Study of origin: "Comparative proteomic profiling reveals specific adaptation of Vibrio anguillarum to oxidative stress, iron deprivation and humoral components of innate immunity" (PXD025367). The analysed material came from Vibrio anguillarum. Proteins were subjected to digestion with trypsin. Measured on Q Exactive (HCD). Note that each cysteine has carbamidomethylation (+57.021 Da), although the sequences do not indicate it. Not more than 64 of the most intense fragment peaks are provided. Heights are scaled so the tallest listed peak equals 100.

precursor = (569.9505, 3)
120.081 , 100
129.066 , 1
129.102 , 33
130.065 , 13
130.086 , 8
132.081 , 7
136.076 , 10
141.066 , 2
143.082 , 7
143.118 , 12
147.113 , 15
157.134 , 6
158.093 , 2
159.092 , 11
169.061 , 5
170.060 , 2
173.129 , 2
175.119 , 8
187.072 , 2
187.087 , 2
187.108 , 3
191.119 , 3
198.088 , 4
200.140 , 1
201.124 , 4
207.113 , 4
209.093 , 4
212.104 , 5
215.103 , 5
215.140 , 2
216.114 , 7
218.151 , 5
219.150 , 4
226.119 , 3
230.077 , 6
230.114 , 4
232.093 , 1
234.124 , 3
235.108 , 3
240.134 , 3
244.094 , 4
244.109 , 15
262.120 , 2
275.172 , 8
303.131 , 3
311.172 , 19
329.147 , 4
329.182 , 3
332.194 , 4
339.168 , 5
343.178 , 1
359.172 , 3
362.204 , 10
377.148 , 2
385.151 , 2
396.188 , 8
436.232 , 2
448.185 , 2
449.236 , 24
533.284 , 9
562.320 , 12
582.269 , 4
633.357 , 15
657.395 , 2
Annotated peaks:
* 147.113 = y1
* 218.151 = y2
* 275.172 = y3
* 362.204 = y4
* 449.236 = y5
* 562.320 = y6
* 633.357 = y7
* 187.072 = b2
* 244.094 = b3
* 129.102 = y1-H2O
* 130.086 = y1-NH3
* 200.140 = y2-H2O
* 201.124 = y2-NH3
* 216.114 = y5-H2O^2+
* 169.061 = b2-H2O
* 339.168 = b4-H2O
* 396.188 = b5-H2O
* 582.269 = b6-H2O
* 129.066 = internal GA
* 187.108 = internal VD-CO
* 215.103 = internal VD
* 230.077 = internal DN
* 232.093 = internal SSG
* 234.124 = internal NF-CO
* 244.109 = internal GW
* 262.120 = internal NF
* 303.131 = internal SSGA
* 329.147 = internal VDN
* 343.178 = internal GWV
* 377.148 = internal DNF
* 448.185 = internal DNFA
* 120.081 = imm F
* 159.092 = imm W
Assignment: EGGIGWVDNFAISSGAK
Assignment confidence: 99%
Mods: none
Formula: C76H114N20O25
Mass error: +1.9 ppm
Matched intensity: 68%
Bonds covered: 9 of 16
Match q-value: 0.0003
Neutral mass: 1706.830 Da